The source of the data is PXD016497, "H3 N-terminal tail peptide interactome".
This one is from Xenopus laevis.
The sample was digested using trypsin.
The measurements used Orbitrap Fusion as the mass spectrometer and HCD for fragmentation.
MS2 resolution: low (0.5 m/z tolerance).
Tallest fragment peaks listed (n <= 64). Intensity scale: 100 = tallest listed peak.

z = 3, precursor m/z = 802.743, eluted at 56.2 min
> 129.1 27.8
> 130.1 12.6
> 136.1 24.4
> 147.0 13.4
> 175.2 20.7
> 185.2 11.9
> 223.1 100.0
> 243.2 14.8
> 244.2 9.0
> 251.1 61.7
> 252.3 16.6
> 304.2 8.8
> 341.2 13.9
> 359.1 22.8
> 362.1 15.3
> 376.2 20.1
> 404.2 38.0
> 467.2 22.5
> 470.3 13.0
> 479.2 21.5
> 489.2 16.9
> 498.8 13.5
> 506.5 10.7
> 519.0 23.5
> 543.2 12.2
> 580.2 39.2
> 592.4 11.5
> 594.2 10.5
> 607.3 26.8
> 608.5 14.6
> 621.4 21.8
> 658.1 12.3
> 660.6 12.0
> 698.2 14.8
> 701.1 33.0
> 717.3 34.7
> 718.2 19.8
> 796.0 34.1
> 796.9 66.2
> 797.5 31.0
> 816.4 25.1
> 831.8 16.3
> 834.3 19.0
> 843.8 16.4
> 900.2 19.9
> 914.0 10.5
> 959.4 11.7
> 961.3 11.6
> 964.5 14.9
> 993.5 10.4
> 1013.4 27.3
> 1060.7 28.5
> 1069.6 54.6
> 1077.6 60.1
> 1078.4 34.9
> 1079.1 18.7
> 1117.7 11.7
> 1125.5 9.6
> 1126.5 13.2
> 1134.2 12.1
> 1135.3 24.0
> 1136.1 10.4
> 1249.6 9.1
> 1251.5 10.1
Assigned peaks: Imm-Y (136.1); y1 (175.2); a2 (223.1); b2 (251.1); y2 or b5^2 (304.2); y5^2 (359.1); b3-H2O (362.1); y3 (467.2); b4 (479.2); y4 (580.2); b5 (607.3); y5 (717.3); y5 13C (718.2); b14^2 (796.0); p-H2O^3 (796.9); y6 (816.4); y14^2 (843.8); b16^2 (914.0); y16^2 (964.5); y18^2 (1078.4); y19^2 (1135.3); y10 (1249.6)
Candidates:
- HIEVQILGDKYGNVVHLYER, carrying an aluminium ion in place of three protons (+23.958 Da) at an undetermined site (probable, 90%)
Neutral mass: 2405.207 Da